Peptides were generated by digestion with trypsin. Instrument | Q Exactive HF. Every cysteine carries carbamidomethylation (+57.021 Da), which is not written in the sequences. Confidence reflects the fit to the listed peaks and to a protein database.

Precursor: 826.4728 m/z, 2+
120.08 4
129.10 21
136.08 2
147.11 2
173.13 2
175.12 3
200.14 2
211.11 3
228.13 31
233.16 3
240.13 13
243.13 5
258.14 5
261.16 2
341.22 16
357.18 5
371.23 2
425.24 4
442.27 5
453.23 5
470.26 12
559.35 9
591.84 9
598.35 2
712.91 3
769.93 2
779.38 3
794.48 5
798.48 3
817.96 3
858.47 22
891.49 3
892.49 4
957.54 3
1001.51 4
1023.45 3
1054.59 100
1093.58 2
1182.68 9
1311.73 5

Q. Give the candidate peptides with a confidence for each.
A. LNLEKPVPSDIAISR, confident, 99%

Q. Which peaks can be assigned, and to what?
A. 1054.59 -> y10; 228.13 -> b2; 858.47 -> y8; 341.22 -> b3; 240.13 -> int. EK-H2O; 470.26 -> b4; 559.35 -> y5; 1182.68 -> y11; 591.84 -> y11++; 1311.73 -> y12; 357.18 -> int. NLE; 442.27 -> a4; 453.23 -> b4-NH3; 794.48 -> b7; 258.14 -> int. EK; 243.13 -> int. LE; 175.12 -> y1; 817.96 -> precursor-NH3++; 957.54 -> y9; 712.91 -> y13++; 211.11 -> b2-NH3; 598.35 -> b5; 769.93 -> y14++; 371.23 -> int. LEK; 200.14 -> a2